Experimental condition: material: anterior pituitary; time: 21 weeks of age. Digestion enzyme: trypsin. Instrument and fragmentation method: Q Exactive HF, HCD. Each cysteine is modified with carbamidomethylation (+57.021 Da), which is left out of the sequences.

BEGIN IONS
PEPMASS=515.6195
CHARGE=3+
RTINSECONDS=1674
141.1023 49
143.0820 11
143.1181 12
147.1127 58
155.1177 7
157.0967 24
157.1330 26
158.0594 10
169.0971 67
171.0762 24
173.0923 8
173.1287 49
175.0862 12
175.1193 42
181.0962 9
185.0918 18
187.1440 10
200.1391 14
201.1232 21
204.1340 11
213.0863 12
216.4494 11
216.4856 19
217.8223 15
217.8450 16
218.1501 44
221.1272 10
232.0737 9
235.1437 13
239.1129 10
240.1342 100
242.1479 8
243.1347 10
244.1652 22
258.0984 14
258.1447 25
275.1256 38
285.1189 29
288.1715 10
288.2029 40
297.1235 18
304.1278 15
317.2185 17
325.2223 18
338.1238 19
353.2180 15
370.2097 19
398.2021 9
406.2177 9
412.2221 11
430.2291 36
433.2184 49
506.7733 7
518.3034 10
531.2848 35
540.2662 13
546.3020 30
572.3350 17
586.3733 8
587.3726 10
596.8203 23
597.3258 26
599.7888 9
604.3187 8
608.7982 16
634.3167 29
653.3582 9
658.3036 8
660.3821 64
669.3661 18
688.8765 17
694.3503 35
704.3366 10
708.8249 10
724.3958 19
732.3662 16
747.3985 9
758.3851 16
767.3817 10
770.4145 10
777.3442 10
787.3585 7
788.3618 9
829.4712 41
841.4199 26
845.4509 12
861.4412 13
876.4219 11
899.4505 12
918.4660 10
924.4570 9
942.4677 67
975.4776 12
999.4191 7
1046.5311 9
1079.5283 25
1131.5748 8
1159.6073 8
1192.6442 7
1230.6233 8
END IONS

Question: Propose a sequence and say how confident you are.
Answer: PAALPSSRGEYVVAK
Posterior probability: 0.99

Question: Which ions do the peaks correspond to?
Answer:
a2+: 141.1023
y1+: 147.1127
b2+: 169.0971
y2-H2O+: 200.1391
y2-NH3+: 201.1232
y2+: 218.1501
b3+: 240.1342
y3+: 317.2185
a4+: 325.2223
b4+: 353.2180
y11++: 596.8203
y11++ M+1: 597.3258
y12++: 653.3582
y13++: 688.8765
y14++: 724.3958
y7-H2O+: 747.3985

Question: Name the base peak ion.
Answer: The peak at m/z 240.1342 is assigned to b3+, which represents the first 3 residues (PAA), charge 1+.

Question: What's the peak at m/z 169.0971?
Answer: For m/z 169.0971, the assignment is b2+: the first 2 residues (PA), charge 1+.

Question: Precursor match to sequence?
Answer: Error in ppm: +0.5 (calculated m/z 515.6192).